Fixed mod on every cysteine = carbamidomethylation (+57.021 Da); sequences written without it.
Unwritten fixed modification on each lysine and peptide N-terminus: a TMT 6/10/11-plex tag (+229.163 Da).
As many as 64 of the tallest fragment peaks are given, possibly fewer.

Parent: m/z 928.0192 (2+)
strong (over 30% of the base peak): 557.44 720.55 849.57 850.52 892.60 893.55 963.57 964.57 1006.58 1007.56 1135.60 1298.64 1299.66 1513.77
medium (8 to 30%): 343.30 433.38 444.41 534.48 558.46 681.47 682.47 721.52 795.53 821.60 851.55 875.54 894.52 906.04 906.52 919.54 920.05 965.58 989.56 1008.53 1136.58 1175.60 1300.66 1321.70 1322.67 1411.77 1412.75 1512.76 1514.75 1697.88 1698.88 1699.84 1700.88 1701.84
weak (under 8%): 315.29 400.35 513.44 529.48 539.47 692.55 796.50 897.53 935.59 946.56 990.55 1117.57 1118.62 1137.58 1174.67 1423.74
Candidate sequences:
#1 ITLYENPNFTGK, 99%
Monoisotopic mass: 1854.0293 Da; Precursor mass error: -2.9 ppm; Explained intensity: 75%; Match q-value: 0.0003; Source protein: Beta-crystallin B2 (CRYBB2, P02522); Position in protein: 109-120; Observed mass: 1854.024 Da; Residues the ladder does not order: G11-K12
Fragment annotation: 433.38 y2; 534.48 y3; 681.47 y4; 795.53 y5; 892.60 y6; 1006.58 y7; 1135.60 y8; 1298.64 y9; 1411.77 y10; 1512.76 y11; 343.30 b1; 444.41 b2; 557.44 b3; 720.55 b4; 849.57 b5; 963.57 b6; 1174.67 b8; 1321.70 b9; 875.54 y6-NH3; 989.56 y7-NH3; 1117.57 y8-H2O; 1118.62 y8-NH3; 539.47 b3-H2O; 946.56 b6-NH3; 315.29 a1; 529.48 a3; 692.55 a4; 821.60 a5; 935.59 a6; 558.46 b3 13C; 682.47 y4 13C; 721.52 b4 13C; 850.52 b5 13C; 893.55 y6 13C; 964.57 b6 13C; 990.55 y7-NH3 13C; 1007.56 y7 13C; 1136.58 y8 13C; 1322.67 b9 13C

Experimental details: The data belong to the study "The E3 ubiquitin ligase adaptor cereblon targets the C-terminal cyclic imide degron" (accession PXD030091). Species listed for the study: Homo sapiens and Bos taurus. Recorded for this sample: material: eye lens; extract: tryptic peptides, high-pH reversed-phase fraction; fraction: 4. Digestion: trypsin. How were the spectra acquired? On Orbitrap Fusion Lumos, using CID. Fragment masses are of low resolution, good to about 0.5 m/z.